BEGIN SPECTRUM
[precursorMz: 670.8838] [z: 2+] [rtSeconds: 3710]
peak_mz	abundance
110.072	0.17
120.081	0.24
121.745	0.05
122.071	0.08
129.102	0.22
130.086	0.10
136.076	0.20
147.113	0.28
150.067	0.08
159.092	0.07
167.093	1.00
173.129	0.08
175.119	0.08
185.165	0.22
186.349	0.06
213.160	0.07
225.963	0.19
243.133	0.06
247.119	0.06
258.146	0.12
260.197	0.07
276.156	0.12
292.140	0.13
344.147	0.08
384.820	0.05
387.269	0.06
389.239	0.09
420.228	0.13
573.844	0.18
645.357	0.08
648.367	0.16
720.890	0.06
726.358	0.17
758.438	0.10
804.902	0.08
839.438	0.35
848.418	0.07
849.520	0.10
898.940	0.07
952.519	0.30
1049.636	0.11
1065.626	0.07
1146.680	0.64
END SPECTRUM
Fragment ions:
* 147.11 = y1
* 276.16 = y2
* 389.24 = y3
* 849.52 = y7
* 1049.64 = y9
* 1146.68 = y10
* 573.84 = y10^2+
* 292.14 = b2
* 726.36 = b6
* 839.44 = b7
* 420.23 = b7^2+
* 952.52 = b8
* 1065.63 = b9
* 129.10 = y1-H2O
* 130.09 = y1-NH3
* 258.15 = y2-H2O
* 167.09 = a1
* 243.13 = internal LE
* 110.07 = imm H
* 120.08 = imm F
Suggested sequence: H(+57.02)PSLSFILLEK, 60%; (+57.02)-HPSLSFILLEK, 30%
Precursor neutral mass: 1339.753 Da

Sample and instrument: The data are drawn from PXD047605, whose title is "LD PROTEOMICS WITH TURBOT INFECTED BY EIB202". The origin of the sample is Scophthalmus maximus. The proteins underwent trypsin digestion. MS instrument: Q Exactive HF | fragmentation: HCD.